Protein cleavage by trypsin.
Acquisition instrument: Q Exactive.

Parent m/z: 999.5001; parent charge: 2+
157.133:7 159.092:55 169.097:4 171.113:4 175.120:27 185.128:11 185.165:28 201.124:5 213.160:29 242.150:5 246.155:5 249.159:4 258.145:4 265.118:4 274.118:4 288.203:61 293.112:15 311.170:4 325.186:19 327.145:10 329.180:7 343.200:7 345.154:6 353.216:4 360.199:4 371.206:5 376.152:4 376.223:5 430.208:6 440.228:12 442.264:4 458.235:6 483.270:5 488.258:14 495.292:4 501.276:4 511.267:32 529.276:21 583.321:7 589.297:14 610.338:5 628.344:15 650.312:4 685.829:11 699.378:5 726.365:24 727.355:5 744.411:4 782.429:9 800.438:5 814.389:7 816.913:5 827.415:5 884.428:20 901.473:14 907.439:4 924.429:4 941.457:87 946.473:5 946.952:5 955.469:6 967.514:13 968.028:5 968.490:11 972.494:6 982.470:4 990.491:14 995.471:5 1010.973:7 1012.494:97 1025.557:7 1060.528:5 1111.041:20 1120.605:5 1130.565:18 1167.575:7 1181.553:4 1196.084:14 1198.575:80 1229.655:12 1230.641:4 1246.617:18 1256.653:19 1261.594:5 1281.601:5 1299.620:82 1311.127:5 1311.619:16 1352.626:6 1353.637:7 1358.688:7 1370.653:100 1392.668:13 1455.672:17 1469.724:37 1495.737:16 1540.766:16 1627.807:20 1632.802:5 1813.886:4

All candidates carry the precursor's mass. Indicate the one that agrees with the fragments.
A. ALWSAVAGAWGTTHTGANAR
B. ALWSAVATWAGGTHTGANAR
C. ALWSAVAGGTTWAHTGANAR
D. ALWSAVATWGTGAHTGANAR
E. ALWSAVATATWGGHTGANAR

Select B (ALWSAVATWAGGTHTGANAR).

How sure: confident
Interpreted peaks:
- 1370.65: y14
- 1012.49: y11
- 941.46: y10
- 1299.62: y13
- 1198.58: y12
- 159.09: Imm-W
- 1469.72: y15
- 511.27: b5-H2O
- 175.12: y1
- 726.37: y7
- 529.28: b5
- 1627.81: y17
- 884.43: y9
- 1540.77: y16
- 628.34: b6
- 589.30: y6
- 488.26: y5
- 990.49: precursor-H2O^2+
- 440.23: b4-H2O
- 968.49: b9-H2O
- 185.13: b2
- 685.83: y14^2+
- 327.15: internal-WSA-H2O
- 782.43: b8-H2O
- 157.13: a2
- 329.18: internal-SAVA
- 1353.64: y14-NH3
- 343.20: internal-AVAT
- 814.39: y17^2+
- 345.15: internal-WSA
- 458.24: b4
- 955.47: y19-NH3^2+
- 430.21: internal-ATWA
- 1352.63: y14-H2O
- 800.44: b8
- 242.15: internal-AVA
- 827.42: y8
- 610.34: b6-H2O
- 371.21: b3
- 246.16: y2
- 995.47: y11-NH3
- 699.38: b7
- 1281.60: y13-H2O
- 1181.55: y12-NH3
- 924.43: y10-NH3
- 274.12: internal-WS
- 1813.89: y18
- 258.15: internal-SAV
- 907.44: y18^2+
- 171.11: internal-AV
- 360.20: y3
- 650.31: y13^2+